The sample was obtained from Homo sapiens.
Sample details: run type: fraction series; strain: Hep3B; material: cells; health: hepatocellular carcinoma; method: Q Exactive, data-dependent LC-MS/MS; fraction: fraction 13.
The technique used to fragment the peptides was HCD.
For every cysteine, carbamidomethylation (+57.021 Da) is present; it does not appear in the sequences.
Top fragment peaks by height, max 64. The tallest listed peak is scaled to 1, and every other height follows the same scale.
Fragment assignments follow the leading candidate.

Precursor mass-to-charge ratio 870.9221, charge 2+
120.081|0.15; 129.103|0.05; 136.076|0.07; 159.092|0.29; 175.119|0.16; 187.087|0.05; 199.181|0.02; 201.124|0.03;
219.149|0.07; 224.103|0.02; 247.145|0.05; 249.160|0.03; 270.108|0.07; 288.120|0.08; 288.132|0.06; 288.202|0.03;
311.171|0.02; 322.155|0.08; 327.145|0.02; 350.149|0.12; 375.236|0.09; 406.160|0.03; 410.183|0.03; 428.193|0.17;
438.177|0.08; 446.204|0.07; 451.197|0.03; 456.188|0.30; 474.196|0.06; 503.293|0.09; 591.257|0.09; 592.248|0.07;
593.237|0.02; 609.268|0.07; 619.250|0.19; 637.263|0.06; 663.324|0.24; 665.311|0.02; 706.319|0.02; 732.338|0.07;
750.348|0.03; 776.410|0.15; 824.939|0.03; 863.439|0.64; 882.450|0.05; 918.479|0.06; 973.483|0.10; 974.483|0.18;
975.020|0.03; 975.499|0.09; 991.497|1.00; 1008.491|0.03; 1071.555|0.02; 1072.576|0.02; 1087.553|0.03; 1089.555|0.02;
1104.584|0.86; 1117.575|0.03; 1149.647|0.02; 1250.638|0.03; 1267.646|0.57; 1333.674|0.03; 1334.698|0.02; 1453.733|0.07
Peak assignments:
991.497 → y8
1104.584 → y9
863.439 → y7
1267.646 → y10
456.188 → b4-H2O
159.092 → immonium W
663.324 → y5
619.250 → b5-H2O
974.483 → y8-NH3
175.119 → y1
776.410 → y6
350.149 → internal WY
973.483 → y8-H2O
375.236 → y3
503.293 → y4
322.155 → internal WY-CO
288.120 → b3
270.108 → b3-H2O
446.204 → a4
136.076 → immonium Y
732.338 → b6-H2O
1453.733 → y11
609.268 → a5
474.196 → b4
637.263 → b5
288.132 → internal TW
1087.553 → y9-NH3
451.197 → internal TWY
201.124 → internal SL
288.202 → y2
750.348 → b6
Plausible peptides:
#1 EGTWYIQSLCQSLR (99%)
PTMs: only the fixed ones
Bonds covered: 11 of 13
Organism: Homo sapiens
Neutral mass: 1739.830 Da